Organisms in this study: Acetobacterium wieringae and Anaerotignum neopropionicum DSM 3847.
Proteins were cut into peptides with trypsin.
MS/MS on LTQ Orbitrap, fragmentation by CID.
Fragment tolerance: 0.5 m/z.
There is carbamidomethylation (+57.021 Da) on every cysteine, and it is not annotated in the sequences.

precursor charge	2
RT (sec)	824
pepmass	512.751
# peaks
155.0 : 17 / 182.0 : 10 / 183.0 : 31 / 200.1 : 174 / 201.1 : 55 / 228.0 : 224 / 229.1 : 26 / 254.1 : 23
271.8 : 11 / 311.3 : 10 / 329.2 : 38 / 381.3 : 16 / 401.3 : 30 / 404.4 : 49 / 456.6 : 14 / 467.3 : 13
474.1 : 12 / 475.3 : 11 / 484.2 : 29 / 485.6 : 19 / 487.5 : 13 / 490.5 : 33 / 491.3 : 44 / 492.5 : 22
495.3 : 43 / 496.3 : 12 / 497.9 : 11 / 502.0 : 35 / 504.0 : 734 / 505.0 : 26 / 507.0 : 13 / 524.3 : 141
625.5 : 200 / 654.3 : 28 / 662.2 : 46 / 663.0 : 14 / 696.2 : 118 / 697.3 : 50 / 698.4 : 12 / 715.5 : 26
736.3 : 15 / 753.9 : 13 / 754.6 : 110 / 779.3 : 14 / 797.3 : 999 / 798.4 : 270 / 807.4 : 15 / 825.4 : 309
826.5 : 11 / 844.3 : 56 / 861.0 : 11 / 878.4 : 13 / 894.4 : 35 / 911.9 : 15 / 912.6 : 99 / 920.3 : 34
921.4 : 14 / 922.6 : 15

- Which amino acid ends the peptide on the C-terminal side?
  K, that is, lysine.

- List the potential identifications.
  - NITGEEAYK | near certain

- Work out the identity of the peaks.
  200.1 [a2] | 228.0 [b2] | 329.2 [b3] | 504.0 [p-H2O²⁺] | 696.2 [y6] | 797.3 [y7] | 798.4 [y7+i]

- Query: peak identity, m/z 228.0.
  The annotation at m/z 228.0 is b2, which stands for the first 2 residues (NI), charge 1+.

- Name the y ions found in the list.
  y6 and y7.

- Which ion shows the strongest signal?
  The identity of the m/z 797.3 peak is y7: the last 7 residues (TGEEAYK), charge 1+.